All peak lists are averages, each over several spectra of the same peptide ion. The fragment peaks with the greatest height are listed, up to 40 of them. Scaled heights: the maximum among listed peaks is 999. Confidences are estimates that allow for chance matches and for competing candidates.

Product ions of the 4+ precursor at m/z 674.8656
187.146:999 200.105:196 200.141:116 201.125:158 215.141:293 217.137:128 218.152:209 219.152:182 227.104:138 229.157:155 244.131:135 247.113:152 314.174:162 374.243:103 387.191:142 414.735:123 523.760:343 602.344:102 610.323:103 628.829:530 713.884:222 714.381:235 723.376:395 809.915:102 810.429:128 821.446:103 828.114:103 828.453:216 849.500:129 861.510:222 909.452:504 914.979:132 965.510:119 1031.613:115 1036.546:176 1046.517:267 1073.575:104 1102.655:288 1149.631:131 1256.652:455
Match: TLKANGKDIDTIGIPIHWGYEGVAK
Probability: 90%
Other contenders: none found
Modifications: none | Elemental formula: C123H194N32O36 | Explained intensity: 64% | Cleavages seen: 9 of 24 | Species: Escherichia coli | Order taken from the database: T1-L2, K3-D8, I9-I12, G13-I14, P15-I16, G19-E21, G22-V23, A24-K25
Annotated peaks: 218.152 [y2] | 374.243 [y4] | 723.376 [y7] | 909.452 [y8] | 1046.517 [y9] | 523.760 [y9^2] | 1256.652 [y11] | 628.829 [y11^2] | 713.884 [y13^2] | 828.114 [y23^3] | 215.141 [b2] | 414.735 [b8^2] | 200.141 [y2-H2O] | 201.125 [y2-NH3] | 187.146 [a2] | 244.131 [KD internal] | 387.191 [DTIG internal] | 714.381 [y13^2 M+1] | 828.453 [y23^3 M+1]

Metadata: The sample derives from Escherichia coli. Fragmentation | HCD.